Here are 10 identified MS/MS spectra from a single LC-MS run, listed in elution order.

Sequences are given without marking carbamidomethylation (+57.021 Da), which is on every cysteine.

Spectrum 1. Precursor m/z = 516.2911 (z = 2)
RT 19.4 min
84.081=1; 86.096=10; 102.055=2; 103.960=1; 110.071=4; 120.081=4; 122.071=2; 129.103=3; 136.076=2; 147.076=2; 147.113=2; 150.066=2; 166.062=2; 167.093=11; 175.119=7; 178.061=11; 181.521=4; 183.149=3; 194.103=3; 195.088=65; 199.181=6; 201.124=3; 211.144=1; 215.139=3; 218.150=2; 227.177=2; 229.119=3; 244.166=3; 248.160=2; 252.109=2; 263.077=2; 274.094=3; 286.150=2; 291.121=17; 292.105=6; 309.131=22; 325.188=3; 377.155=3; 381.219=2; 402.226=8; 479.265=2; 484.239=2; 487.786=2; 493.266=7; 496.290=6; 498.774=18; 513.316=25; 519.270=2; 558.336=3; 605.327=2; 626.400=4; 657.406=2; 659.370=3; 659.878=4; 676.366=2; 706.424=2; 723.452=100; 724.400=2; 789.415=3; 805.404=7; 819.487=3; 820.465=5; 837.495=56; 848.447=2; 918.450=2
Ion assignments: 175.119 = y(1) +R | 513.316 = y(4) +PLQ | 626.400 = y(5) +I | 723.452 = y(6) +P | 837.495 = y(7) +N | 487.786 = y(8) 2+ +H | 195.088 = b(2) +GH | 309.131 = b(3) +N | 519.270 = b(5) +PI | 286.150 = y(2)-NH3 | 496.290 = y(4)-NH3 | 706.424 = y(6)-NH3 | 820.465 = y(7)-NH3 | 479.265 = y(8)-NH3 2+ | 291.121 = b(3)-H2O | 292.105 = b(3)-NH3 | 167.093 = a(2) | 183.149 = internal-PI-CO | 211.144 = internal-PI | 252.109 = internal-HN | 325.188 = internal-NPI | 86.096 = imm. L/I | 110.071 = imm. H
Peptide call: GHNPIPLQR
How sure: almost certain
Monoisotopic mass: 1030.5672 Da; Error: +0.4 ppm; Backbone bonds with an ion: 6 of 8

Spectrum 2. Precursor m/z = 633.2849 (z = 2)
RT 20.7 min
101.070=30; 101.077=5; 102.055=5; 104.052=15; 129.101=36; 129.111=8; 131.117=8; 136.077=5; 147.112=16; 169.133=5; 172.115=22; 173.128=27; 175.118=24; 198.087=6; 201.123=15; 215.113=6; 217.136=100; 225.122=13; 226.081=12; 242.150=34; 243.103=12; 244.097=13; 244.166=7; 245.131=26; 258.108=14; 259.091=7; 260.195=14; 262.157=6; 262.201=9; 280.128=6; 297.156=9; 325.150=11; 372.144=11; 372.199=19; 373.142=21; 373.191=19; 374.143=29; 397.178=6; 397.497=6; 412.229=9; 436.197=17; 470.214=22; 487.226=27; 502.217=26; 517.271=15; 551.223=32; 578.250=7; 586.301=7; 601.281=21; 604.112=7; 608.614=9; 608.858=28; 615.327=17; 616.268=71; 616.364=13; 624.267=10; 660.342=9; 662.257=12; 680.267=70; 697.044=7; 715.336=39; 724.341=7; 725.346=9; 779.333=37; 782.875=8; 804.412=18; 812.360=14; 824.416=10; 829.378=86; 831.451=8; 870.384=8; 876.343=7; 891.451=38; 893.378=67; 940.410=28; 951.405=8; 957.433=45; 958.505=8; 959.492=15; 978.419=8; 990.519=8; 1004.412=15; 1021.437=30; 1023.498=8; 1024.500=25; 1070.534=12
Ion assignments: 175.118 = y(1) +R | 436.197 = y(3) +NM[Oxidation] | 551.223 = y(4) +D | 680.267 = y(5) +E | 779.333 = y(6) +V | 893.378 = y(7) +N | 1021.437 = y(8) +Q | 245.131 = b(2) +ML | 373.191 = b(3) +Q | 487.226 = b(4) +N | 586.301 = b(5) +V | 715.336 = b(6) +E | 372.199 = y(3)-CH4SO | 616.268 = y(5)-CH4SO | 662.257 = y(5)-H2O | 829.378 = y(7)-CH4SO | 876.343 = y(7)-NH3 | 957.433 = y(8)-CH4SO | 1004.412 = y(8)-NH3 | 502.217 = y(8)-H2O 2+ | 812.360 = b(7)-H2O | 217.136 = a(2) | 601.281 = parent-CH4SO 2+ | 101.070 = imm. Q | 102.055 = imm. E | 104.052 = imm. M
Peptide call: MLQNVEDNM[Oxidation]R
How sure: almost certain
Monoisotopic mass: 1264.5540 Da; Error: +1.0 ppm; Backbone bonds with an ion: 7 of 9

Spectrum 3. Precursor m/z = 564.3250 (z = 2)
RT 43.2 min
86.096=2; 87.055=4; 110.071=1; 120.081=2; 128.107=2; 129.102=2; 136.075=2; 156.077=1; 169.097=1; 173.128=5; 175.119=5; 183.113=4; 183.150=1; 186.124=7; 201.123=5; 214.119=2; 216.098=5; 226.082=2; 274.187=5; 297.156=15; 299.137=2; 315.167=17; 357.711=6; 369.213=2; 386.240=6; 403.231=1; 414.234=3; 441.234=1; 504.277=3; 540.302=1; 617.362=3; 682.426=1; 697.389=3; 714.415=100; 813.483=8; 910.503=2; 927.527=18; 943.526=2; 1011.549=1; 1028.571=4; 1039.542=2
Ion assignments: 175.119 = y(1) +R | 274.187 = y(2) +V | 403.231 = y(3) +E | 504.277 = y(4) +T | 617.362 = y(5) +L | 714.415 = y(6) +P | 357.711 = y(6) 2+ | 813.483 = y(7) +V | 927.527 = y(8) +N | 1028.571 = y(9) +T | 201.123 = b(2) +VT | 315.167 = b(3) +N | 414.234 = b(4) +V | 697.389 = y(6)-NH3 | 910.503 = y(8)-NH3 | 1011.549 = y(9)-NH3 | 183.113 = b(2)-H2O | 297.156 = b(3)-H2O | 173.128 = a(2) | 386.240 = a(4) | 186.124 = internal-NV-CO | 214.119 = internal-NV | 216.098 = internal-TN | 441.234 = internal-PLTE | 540.302 = internal-PLTEV | 86.096 = imm. L/I | 87.055 = imm. N
Peptide call: VTNVPLTEVR
How sure: almost certain
Monoisotopic mass: 1126.6346 Da; Error: +0.7 ppm; Backbone bonds with an ion: 9 of 9

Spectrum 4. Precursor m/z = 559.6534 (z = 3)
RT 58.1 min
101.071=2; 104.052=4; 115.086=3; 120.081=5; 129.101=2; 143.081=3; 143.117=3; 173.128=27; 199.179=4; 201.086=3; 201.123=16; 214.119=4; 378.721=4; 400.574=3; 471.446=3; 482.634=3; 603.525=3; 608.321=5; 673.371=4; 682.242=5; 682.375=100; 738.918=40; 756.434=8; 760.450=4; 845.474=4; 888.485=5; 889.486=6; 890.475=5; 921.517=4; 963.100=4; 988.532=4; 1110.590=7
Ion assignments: 756.434 = y(7) | 378.721 = y(7) 2+ | 1110.590 = y(10) +PQE | 682.375 = y(12) 2+ +PR | 738.918 = y(13) 2+ +L | 201.123 = b(2) +SL | 921.517 = b(8) | 673.371 = y(12)-H2O 2+ | 173.128 = a(2) | 101.071 = imm. Q
Peptide call: SLLPRPQEPVSLQGR
How sure: highly likely
Monoisotopic mass: 1675.9370 Da; Error: +0.8 ppm; Backbone bonds with an ion: 4 of 14

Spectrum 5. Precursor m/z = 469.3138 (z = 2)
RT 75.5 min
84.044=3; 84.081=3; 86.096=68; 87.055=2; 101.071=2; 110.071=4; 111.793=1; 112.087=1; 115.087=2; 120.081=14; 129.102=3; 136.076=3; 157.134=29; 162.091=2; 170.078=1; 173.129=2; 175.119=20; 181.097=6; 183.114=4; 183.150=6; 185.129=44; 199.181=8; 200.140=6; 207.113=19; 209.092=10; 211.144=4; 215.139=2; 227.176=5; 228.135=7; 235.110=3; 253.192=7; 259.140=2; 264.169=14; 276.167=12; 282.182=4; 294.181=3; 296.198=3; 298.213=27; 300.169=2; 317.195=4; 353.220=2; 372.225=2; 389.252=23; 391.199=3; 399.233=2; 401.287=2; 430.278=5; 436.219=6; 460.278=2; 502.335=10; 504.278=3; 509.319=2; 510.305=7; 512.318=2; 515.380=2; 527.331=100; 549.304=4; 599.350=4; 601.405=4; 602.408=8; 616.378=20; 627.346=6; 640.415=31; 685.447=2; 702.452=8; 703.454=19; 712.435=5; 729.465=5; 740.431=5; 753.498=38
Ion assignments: 175.119 = y(1) +R | 317.195 = y(3) +AA | 430.278 = y(4) +L | 527.331 = y(5) +P | 264.169 = y(5) 2+ | 640.415 = y(6) +L | 753.498 = y(7) +L | 185.129 = b(2) +AL | 298.213 = b(3) +L | 300.169 = y(3)-NH3 | 510.305 = y(5)-NH3 | 157.134 = a(2) | 183.150 = internal-LP-CO | 199.181 = internal-LL-CO | 211.144 = internal-LP | 227.176 = internal-LL | 282.182 = internal-PLA | 353.220 = internal-PLAA | 86.096 = imm. L/I | 112.087 = imm. R-NH3
Peptide call: ALLLPLAAR
How sure: almost certain
Monoisotopic mass: 936.6120 Da; Error: +1.1 ppm; Backbone bonds with an ion: 6 of 8

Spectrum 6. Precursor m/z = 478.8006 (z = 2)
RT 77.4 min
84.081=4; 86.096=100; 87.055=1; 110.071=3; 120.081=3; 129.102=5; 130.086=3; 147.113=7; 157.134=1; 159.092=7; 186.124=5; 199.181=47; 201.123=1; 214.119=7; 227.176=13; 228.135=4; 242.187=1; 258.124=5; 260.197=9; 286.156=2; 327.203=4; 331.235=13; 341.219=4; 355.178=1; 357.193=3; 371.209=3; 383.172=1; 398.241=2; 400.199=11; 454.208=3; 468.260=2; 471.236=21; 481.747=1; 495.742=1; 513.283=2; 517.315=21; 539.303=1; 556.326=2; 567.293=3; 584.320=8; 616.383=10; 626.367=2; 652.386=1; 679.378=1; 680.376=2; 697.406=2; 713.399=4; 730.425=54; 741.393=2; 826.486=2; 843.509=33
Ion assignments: 147.113 = y(1) +K | 260.197 = y(2) +L | 331.235 = y(3) +A | 517.315 = y(4) +W | 616.383 = y(5) +V | 730.425 = y(6) +N | 843.509 = y(7) +L | 227.176 = b(2) +IL | 341.219 = b(3) +N | 626.367 = b(5) +VW | 697.406 = b(6) +A | 129.102 = y(1)-H2O | 130.086 = y(1)-NH3 | 242.187 = y(2)-H2O | 713.399 = y(6)-NH3 | 826.486 = y(7)-NH3 | 680.376 = b(6)-NH3 | 199.181 = a(2) | 186.124 = internal-NV-CO | 214.119 = internal-NV | 228.135 = internal-LN | 258.124 = internal-WA | 286.156 = internal-VW | 327.203 = internal-LNV | 357.193 = internal-VWA | 371.209 = internal-WAL | 400.199 = internal-NVW | 471.236 = internal-NVWA | 513.283 = internal-LNVW | 84.081 = imm. K-NH3 | 86.096 = imm. L/I | 87.055 = imm. N | 159.092 = imm. W
Peptide call: ILNVWALK
How sure: almost certain
Monoisotopic mass: 955.5855 Da; Error: +1.2 ppm; Backbone bonds with an ion: 7 of 7

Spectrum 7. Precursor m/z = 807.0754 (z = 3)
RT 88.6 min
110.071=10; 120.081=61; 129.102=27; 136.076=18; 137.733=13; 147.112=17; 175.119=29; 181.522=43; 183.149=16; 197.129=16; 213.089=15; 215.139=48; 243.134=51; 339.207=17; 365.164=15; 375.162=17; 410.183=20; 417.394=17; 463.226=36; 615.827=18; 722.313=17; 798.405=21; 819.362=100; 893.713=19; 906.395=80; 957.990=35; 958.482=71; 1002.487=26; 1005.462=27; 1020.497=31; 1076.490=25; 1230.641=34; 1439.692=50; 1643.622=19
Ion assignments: 175.119 = y(1) +R | 463.226 = y(5) | 722.313 = y(8) +SGD | 819.362 = y(9) +P | 410.183 = y(9) 2+ | 906.395 = y(10) +S | 1005.462 = y(11) +V | 1076.490 = y(12) +A | 215.139 = b(2) +LT | 1020.497 = b(10) | 1230.641 = b(12) +PL | 197.129 = b(2)-H2O | 1002.487 = b(10)-H2O | 120.081 = imm. F
Peptide call: LTVGETQGSFPLLAVSPSGDSGGSR
How sure: highly likely
Monoisotopic mass: 2418.2027 Da; Error: +0.7 ppm; Backbone bonds with an ion: 10 of 24

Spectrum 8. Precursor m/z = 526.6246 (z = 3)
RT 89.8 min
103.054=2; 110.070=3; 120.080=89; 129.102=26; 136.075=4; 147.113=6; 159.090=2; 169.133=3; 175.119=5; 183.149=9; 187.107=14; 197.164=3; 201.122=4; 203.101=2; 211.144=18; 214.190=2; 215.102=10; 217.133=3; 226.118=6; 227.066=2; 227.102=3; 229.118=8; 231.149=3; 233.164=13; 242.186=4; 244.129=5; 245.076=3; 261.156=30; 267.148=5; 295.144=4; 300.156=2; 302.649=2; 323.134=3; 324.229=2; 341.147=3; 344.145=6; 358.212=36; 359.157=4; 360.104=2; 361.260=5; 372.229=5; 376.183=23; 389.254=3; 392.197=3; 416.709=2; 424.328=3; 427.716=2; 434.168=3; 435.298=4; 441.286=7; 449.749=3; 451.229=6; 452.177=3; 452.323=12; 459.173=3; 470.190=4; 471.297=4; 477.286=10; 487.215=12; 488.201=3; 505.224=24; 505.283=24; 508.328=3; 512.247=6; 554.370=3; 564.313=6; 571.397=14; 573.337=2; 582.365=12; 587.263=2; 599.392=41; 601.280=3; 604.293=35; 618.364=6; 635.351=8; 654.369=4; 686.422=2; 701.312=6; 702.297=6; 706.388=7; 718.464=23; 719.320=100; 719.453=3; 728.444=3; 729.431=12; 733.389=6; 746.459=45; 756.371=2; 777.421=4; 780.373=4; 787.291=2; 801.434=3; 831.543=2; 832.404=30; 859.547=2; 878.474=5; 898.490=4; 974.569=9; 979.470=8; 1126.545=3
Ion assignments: 147.113 = y(1) +K | 261.156 = y(2) +N | 376.183 = y(3) +D | 505.224 = y(4) +E | 604.293 = y(5) +V | 302.649 = y(5) 2+ | 719.320 = y(6) +D | 832.404 = y(7) +I | 416.709 = y(7) 2+ | 979.470 = y(8) +F | 1126.545 = y(9) +F | 242.186 = b(2) +KL | 452.323 = b(4) +PL | 599.392 = b(5) +F | 746.459 = b(6) +F | 859.547 = b(7) +I | 974.569 = b(8) +D | 129.102 = y(1)-H2O | 244.129 = y(2)-NH3 | 359.157 = y(3)-NH3 | 487.215 = y(4)-H2O | 488.201 = y(4)-NH3 | 587.263 = y(5)-NH3 | 701.312 = y(6)-H2O | 702.297 = y(6)-NH3 | 435.298 = b(4)-NH3 | 582.365 = b(5)-NH3 | 728.444 = b(6)-H2O | 729.431 = b(6)-NH3 | 214.190 = a(2) | 424.328 = a(4) | 571.397 = a(5) | 718.464 = a(6) | 831.543 = a(7) | 183.149 = internal-LP-CO | 187.107 = internal-DV-CO | 201.122 = internal-ID-CO | 211.144 = internal-LP | 215.102 = internal-DV | 227.066 = internal-ED-H2O | 229.118 = internal-ID | 245.076 = internal-ED | 267.148 = internal-FF-CO | 295.144 = internal-FF | 324.229 = internal-LPL | 344.145 = internal-DVE | 358.212 = internal-PLF | 459.173 = internal-DVED | 471.297 = internal-LPLF | 505.283 = internal-PLFF | 618.364 = internal-PLFFI | 733.389 = internal-PLFFID | 120.080 = imm. F
Peptide call: KLPLFFIDVEDNK
How sure: almost certain
Monoisotopic mass: 1576.8501 Da; Error: +1.2 ppm; Backbone bonds with an ion: 10 of 12

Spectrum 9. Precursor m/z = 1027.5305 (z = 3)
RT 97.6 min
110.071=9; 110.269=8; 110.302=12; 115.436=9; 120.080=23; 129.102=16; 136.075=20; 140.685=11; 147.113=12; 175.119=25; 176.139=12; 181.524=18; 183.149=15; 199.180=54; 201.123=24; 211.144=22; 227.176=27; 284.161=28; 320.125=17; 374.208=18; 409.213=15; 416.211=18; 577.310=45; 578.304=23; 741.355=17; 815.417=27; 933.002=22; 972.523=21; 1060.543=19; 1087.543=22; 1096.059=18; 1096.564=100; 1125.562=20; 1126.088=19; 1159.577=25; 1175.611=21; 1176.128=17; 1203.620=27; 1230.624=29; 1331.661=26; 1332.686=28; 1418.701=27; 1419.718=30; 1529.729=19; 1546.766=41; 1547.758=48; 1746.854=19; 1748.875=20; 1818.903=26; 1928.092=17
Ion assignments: 175.119 = y(1) +R | 409.213 = y(3) +FS | 577.310 = y(5) +PA | 815.417 = y(7) +HT | 1159.577 = y(11) | 1230.624 = y(12) +A | 1331.661 = y(13) +T | 1418.701 = y(14) +S | 1546.766 = y(16) +GA | 1746.854 = y(18) +SL | 1096.059 = y(22) 2+ | 227.176 = b(2) +LI | 1529.729 = y(16)-NH3 | 1087.543 = y(22)-NH3 2+ | 199.180 = a(2) | 320.125 = internal-GFD | 374.208 = internal-PLY | 110.071 = imm. H | 120.080 = imm. F | 136.075 = imm. Y | 1547.758 = y(16) M+1
Peptide call: LISSAGFDVPLYASLGASTATSGVHTPAFSR
How sure: highly likely
Monoisotopic mass: 3079.5615 Da; Error: +2.7 ppm; Backbone bonds with an ion: 12 of 30

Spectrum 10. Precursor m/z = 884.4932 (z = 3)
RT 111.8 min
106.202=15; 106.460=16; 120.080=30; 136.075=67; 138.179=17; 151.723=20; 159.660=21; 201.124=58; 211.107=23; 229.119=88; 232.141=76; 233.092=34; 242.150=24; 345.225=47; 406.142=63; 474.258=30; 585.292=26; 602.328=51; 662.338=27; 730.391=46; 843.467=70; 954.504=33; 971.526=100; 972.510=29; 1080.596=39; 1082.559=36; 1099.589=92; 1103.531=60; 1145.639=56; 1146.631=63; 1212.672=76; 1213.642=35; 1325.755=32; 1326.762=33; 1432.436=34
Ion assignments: 232.141 = y(2) +GR | 345.225 = y(3) +I | 602.328 = y(5) +QE | 730.391 = y(6) +Q | 843.467 = y(7) +L | 971.526 = y(8) +Q | 1099.589 = y(9) +Q | 1212.672 = y(10) +L | 1325.755 = y(11) +L | 229.119 = b(2) +EV | 954.504 = y(8)-NH3 | 1082.559 = y(9)-NH3 | 1146.631 = y(21)-H2O 2+ | 211.107 = b(2)-H2O | 201.124 = a(2) | 242.150 = internal-LQ | 585.292 = internal-PSTEVA | 1326.762 = y(11) M+1
Peptide call: EVLPSTEVASIVTLLQQLQQEIGR
How sure: highly likely
Monoisotopic mass: 2650.4541 Da; Error: +1.4 ppm; Backbone bonds with an ion: 10 of 23

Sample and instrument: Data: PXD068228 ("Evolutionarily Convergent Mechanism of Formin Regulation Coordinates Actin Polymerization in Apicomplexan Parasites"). The sample analysed here came from Toxoplasma gondii ME49. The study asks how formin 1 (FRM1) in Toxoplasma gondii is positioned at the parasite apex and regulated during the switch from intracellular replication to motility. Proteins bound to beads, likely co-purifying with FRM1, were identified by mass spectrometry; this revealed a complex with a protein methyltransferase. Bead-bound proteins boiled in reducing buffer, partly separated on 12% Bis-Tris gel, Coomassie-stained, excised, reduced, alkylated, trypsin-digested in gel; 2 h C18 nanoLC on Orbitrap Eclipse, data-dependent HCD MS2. Sample details: strain: ME49; extract: in-gel tryptic digest. Enzyme used for proteolysis: trypsin. The mass spectrometer was Orbitrap Eclipse.